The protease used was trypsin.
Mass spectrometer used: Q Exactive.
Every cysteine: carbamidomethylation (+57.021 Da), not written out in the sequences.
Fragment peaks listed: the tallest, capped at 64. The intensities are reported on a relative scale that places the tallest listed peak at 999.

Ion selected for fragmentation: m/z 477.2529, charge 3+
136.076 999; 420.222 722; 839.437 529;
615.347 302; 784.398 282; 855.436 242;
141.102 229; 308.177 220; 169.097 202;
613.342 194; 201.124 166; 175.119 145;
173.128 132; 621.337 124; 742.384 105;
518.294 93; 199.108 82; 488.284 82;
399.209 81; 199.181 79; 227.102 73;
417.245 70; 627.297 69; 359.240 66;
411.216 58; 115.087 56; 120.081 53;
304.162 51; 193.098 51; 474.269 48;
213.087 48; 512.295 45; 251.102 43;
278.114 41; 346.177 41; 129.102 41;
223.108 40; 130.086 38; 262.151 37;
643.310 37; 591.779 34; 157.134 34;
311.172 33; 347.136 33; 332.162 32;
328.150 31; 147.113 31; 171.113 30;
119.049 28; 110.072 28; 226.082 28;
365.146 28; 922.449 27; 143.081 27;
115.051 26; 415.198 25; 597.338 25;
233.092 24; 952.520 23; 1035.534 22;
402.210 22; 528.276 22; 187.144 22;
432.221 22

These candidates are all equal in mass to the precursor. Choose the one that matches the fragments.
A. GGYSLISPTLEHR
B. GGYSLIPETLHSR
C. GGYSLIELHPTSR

B, i.e. GGYSLIPETLHSR.

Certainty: 0.99
Peak labels:
imm. Y	136.076
y7++	420.222
y7+	839.437
y5+	613.342
int(SL)	201.124
y1+	175.119
int(SL-CO)	173.128
y6+	742.384
int(PE-CO)	199.108
y3+	399.209
int(PE)	227.102
y7-H2O++	411.216
y4+	512.295
int(YS)	251.102
b3+	278.114
int(YS-CO)	223.108
y2+	262.151
b4-H2O+	347.136
int(PET)	328.150
imm. H	110.072
b4+	365.146
b2+	115.051
int(YS-H2O)	233.092
y8+	952.520